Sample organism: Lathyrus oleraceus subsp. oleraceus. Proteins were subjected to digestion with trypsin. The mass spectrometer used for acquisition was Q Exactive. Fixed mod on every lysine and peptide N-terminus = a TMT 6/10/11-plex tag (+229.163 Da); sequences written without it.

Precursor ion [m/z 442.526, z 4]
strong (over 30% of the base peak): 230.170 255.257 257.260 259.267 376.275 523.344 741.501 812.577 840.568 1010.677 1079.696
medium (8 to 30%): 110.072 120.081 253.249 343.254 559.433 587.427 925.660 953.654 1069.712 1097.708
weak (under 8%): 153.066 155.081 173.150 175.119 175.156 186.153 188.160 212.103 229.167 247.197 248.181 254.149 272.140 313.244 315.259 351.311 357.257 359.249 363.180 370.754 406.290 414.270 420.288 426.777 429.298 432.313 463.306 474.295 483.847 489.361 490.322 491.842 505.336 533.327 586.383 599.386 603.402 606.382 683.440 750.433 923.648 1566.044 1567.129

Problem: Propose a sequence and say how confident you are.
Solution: KPGVIGSM(+15.99)FK, probability 0.99

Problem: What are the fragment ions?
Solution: imm F 120.081, PG internal 155.081, whole tag 230.170, PGV internal 254.149, y1-NH3 359.249, y1 376.275, y2-H2O 505.336, y2 523.344, a1 559.433, b1 587.427, y3-CH4SO 606.382, b3 741.501, y5-CH4SO 750.433, a4 812.577, b4 840.568, a5 925.660, b5 953.654, b6 1010.677, a7 1069.712, b7-H2O 1079.696, b7 1097.708

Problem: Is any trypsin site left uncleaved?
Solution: No.

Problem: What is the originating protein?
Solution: Late embryogenesis abundant protein ECP63-like domain-containing protein (KIW84_031478, A0A9D4XRX4, Pisum sativum), residues 77 to 86.